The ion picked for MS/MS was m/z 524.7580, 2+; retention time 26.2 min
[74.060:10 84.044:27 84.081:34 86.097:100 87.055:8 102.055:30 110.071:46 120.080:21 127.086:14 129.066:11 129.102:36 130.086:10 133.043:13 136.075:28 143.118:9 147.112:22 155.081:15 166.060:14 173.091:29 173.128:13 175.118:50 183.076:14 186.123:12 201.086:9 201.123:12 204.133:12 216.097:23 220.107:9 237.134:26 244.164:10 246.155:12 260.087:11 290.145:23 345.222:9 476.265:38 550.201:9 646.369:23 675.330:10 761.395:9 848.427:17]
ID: EASDGIMVAR 99%
Chemical formula: C42H73N13O16S
Cleavages seen: 7 of 9
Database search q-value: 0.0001
Measured neutral mass: 1047.501 Da
Peptide ends: one end was not made by the enzyme
Order not fixed by the main ion series: E1-A2, G5-I6
Peak identities: 84.044 -> imm E-H2O | 86.097 -> imm L/I | 102.055 -> a1 | 173.091 -> a2 | 175.118 -> y1 | 183.076 -> b2-H2O | 201.086 -> b2 | 246.155 -> y2 | 260.087 -> int(SDG) | 345.222 -> y3 | 476.265 -> y4 | 646.369 -> y6 | 761.395 -> y7 | 848.427 -> y8

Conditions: The sample was taken from Homo sapiens. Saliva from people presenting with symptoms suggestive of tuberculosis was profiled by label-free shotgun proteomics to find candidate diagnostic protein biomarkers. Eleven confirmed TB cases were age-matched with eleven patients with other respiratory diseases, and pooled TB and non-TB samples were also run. Conditions of this sample: material: saliva. Proteins were subjected to digestion with trypsin. Fragmentation by HCD; spectra measured on Q Exactive.